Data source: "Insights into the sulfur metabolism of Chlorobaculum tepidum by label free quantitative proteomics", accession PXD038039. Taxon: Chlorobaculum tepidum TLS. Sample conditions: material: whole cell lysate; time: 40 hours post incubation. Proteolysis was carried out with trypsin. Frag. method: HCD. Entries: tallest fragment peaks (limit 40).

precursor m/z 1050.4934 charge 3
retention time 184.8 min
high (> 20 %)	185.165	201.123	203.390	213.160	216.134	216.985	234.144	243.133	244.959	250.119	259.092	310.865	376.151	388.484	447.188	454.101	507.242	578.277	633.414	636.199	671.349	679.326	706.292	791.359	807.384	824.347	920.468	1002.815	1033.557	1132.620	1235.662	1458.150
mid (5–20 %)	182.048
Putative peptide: NYNGFVEGTPYDAMSLEEVIIQTASDASK, 0.90
PTMs: none; Molecular formula: C137H209N33O50S; Calculated monoisotopic mass: 3148.4547 Da; Explained intensity: 63%; Backbone bonds with an ion: 8 of 28; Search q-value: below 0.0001; Protein match: Superoxide dismutase (sodB, Q8KD44); Organism: Chlorobaculum tepidum; Neutral mass: 3148.458 Da; Residues the ladder does not order: N1-E18, S25-A27, S28-K29
Identified fragments: 185.165 (internal VI-CO), 201.123 (internal SL), 213.160 (internal VI), 216.134 (y(2)-H2O), 234.144 (y(2)), 243.133 (internal LE), 250.119 (a(2)), 259.092 (internal EE), 376.151 (internal PYD), 447.188 (internal PYDA), 507.242 (y(5)), 578.277 (y(6)), 679.326 (y(7)), 807.384 (y(8)), 920.468 (y(9)), 1033.557 (y(10)), 1132.620 (y(11))